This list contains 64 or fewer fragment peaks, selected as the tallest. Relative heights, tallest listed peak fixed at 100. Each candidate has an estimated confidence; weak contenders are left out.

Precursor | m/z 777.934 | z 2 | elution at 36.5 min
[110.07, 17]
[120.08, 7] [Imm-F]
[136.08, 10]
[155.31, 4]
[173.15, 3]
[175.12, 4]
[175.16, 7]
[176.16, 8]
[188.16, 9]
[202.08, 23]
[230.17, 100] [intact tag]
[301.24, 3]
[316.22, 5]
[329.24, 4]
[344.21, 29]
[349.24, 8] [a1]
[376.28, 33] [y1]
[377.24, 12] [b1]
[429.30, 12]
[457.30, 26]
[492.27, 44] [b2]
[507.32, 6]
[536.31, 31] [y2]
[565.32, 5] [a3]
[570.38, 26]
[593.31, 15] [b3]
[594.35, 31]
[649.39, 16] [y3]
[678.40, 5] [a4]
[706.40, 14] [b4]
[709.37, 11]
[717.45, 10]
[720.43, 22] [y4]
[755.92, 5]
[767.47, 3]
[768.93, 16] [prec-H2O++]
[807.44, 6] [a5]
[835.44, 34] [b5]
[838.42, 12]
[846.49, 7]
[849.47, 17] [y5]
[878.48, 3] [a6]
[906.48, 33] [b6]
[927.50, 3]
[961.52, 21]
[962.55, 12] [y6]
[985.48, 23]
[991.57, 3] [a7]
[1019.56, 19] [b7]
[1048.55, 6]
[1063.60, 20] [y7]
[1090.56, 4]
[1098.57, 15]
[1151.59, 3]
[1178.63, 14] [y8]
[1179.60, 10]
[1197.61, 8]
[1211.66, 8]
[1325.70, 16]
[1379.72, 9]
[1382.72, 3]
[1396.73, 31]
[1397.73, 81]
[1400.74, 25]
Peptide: [TMT6plex]-FDTLEAIC[Carbamidomethyl]K[TMT6plex] 99%
Modified residues: a TMT 6/10/11-plex tag on the N-terminus, carbamidomethylation on C8 and a TMT 6/10/11-plex tag on K9 | Backbone bonds with an ion: 8 of 8 | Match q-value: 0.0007 | Neutral mass: 1553.853 Da

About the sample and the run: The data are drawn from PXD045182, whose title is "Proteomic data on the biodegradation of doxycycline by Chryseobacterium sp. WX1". The sample was sourced from Chryseobacterium sp. P567. Recorded for this sample: strain: WX1; material: cells; time: 24 h; medium: doxycycline degradation medium. enzyme=trypsin. Data were collected with HCD fragmentation on Orbitrap Exploris 480.